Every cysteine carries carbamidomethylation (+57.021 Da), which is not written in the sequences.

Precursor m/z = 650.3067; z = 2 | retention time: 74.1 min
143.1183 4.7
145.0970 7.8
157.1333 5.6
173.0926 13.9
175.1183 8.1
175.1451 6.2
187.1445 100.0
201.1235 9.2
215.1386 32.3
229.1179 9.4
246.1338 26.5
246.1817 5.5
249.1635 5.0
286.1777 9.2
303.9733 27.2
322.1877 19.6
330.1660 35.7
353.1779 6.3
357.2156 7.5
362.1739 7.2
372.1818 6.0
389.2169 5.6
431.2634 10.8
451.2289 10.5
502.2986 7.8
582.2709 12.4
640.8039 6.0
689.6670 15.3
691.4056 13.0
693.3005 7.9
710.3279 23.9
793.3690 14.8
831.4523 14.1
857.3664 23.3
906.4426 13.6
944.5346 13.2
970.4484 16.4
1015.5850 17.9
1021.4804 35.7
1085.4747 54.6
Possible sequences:
1. TLDLM[Oxidation]QMEFR [99%]
Modifications: oxidation on M5 | Molecular formula: C55H90N14O18S2 | Theoretical neutral mass: 1298.5999 Da | Error: -0.8 ppm | Share of listed intensity explained: 62% | Backbone bonds with an ion: 8 of 9 | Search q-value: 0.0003 | Protein match: Peripherin-2 (prph2a, Q66HW7) | Residues: 155-164 | Protein's organism: Danio rerio | Measured neutral mass: 1298.599 Da
Annotated peaks:
175.1183 → y1
187.1445 → a2
201.1235 → internal LD-28
215.1386 → b2
229.1179 → internal LD
322.1877 → y2
330.1660 → b3
451.2289 → y3
582.2709 → y4
693.3005 → y5-17
710.3279 → y5
793.3690 → y6-64
857.3664 → y6
970.4484 → y7
1021.4804 → y8-64
1085.4747 → y8
Apparently also in the isolation window: TAIAIDTIINQK [z=2] - b2 173.0926, b3 286.1777, b4 357.2156, y3 389.2169, y4 502.2986, y7 831.4523, y8 944.5346

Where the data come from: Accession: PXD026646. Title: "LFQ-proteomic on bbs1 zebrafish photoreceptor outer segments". The sample originates from Danio rerio. Digest: trypsin. The instrument in this experiment was Q Exactive HF; ions were fragmented by HCD.